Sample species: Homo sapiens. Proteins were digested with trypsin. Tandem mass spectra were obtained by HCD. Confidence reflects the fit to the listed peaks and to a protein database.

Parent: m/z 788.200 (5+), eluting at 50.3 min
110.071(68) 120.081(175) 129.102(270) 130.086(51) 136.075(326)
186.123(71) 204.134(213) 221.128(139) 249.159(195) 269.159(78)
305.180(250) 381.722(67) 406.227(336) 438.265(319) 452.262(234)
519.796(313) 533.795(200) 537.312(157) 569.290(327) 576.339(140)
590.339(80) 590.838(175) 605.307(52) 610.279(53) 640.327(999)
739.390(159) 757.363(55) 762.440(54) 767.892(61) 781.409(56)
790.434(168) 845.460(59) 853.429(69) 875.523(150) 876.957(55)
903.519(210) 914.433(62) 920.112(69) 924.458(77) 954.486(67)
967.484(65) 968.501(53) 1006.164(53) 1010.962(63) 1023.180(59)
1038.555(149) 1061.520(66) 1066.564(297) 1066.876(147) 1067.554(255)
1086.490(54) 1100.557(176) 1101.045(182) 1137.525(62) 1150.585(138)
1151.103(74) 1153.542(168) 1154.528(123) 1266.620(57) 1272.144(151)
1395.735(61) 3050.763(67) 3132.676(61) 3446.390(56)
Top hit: LGKRMGFLYLTFYGHTWQVQDKIDANNVAYTTGK with an M+1 precursor (prob. 0.85)
PTMs: none; Calculated mass: 3934.9829 Da; Intensity explained: 55%; Species: Homo sapiens; Stretches of unproven order: L1-F7, T11-Q18, V19-K22, D24-A25, G33-K34
Peak assignments:
m/z 110.071: H immonium
m/z 120.081: F immonium
m/z 129.102: y1-H2O
m/z 130.086: y1-NH3
m/z 136.075: Y immonium
m/z 186.123: y2-H2O
m/z 204.134: y2
m/z 305.180: y3
m/z 406.227: y4
m/z 452.262: b8++
m/z 533.795: b9++
m/z 569.290: y5
m/z 590.339: b10++
m/z 590.838: b10++ 13C
m/z 640.327: y6
m/z 739.390: y7
m/z 762.440: a7
m/z 790.434: b7
m/z 853.429: y8
m/z 875.523: a8
m/z 903.519: b8
m/z 924.458: y17-NH3++
m/z 967.484: y9
m/z 1100.557: b18++
m/z 1153.542: y11
m/z 1266.620: y12